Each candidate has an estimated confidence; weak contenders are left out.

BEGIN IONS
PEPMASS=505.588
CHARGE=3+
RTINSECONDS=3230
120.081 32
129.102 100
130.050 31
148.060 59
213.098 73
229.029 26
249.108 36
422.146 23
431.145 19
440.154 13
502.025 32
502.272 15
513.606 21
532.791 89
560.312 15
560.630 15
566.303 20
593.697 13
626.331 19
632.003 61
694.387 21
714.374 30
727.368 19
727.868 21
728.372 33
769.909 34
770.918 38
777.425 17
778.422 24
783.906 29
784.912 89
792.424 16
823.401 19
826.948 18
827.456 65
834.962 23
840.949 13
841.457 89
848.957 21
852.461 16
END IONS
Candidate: KLLSDHIEQMATE (0.90)
Intensity explained: 18%; Backbone bonds with an ion: 4 of 12; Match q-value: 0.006; From protein: Uncharacterized protein KIAA0513 (KIAA0513, O60268); Position in protein: 399-411; Measured neutral mass: 1513.742 Da
What each peak is: 130.050 is y1-H2O; 148.060 is y1; 249.108 is y2; 532.791 is b9^2+; 694.387 is b6

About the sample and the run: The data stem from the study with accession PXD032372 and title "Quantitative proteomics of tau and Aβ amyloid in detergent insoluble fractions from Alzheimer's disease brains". Organism(s): Homo sapiens. Experimental condition: material: frontal cortex; clinical group: Alzheimer's disease. Digested with Lys-N. Acquired on Orbitrap Eclipse with HCD.